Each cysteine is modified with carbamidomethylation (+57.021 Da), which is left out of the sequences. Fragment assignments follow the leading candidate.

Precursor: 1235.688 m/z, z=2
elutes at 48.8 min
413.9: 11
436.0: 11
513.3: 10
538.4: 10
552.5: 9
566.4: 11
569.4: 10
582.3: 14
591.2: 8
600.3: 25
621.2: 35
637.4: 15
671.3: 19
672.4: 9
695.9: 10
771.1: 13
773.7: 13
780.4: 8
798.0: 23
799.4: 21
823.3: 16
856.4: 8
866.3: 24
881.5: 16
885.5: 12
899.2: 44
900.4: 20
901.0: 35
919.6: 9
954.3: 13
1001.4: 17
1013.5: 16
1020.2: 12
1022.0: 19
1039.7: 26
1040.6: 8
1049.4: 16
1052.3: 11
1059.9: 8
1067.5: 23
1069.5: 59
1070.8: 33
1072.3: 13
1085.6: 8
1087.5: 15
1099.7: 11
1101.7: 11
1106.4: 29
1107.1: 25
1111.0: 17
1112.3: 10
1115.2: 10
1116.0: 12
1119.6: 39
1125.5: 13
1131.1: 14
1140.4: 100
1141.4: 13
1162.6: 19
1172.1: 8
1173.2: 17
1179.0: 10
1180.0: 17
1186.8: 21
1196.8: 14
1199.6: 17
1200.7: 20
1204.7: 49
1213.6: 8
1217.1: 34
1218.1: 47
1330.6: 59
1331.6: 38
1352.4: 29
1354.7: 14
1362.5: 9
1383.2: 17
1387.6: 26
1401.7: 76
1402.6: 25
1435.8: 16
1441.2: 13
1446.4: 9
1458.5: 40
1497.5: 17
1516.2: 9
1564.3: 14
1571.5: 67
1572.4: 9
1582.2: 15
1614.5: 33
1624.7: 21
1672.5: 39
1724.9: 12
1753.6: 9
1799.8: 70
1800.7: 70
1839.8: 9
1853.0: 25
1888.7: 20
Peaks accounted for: [(600.3, "y6"), (798.0, "y8"), (899.2, "y9"), (1069.5, "y11"), (1140.4, "y12"), (1352.4, "y14"), (1614.5, "y16"), (1799.8, "y18"), (901.0, "y18²⁺"), (1179.0, "y23²⁺"), (671.3, "b6"), (856.4, "b8"), (1330.6, "b12"), (1401.7, "b13"), (1458.5, "b14"), (1571.5, "b15"), (1672.5, "b16"), (1052.3, "y11-NH3"), (1001.4, "b9-H2O"), (1213.6, "b11-H2O"), (672.4, "b6 13C"), (900.4, "y9 13C"), (1141.4, "y12 13C"), (1331.6, "b12 13C"), (1402.6, "b13 13C"), (1572.4, "b15 13C"), (1800.7, "y18 13C")]
Putative peptide: LKDQADGKYVLVAGITPTPLGEGK
ID confidence: very strong, 98%
Matched intensity: 44%
Protein match: Monofunctional C1-tetrahydrofolate synthase, mitochondrial (MTHFD1L, Q6UB35)

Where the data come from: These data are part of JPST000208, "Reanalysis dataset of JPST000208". The sample was taken from Homo sapiens. The sample: material: cultured cells; health: colorectal cancer; mixed cell lines: SW480 (non-metastatic) and SW620 (metastatic). The enzyme used for digestion was trypsin. Instrument for these spectra: LTQ Orbitrap Velos. The fragment scans are low resolution (about ±0.5 m/z).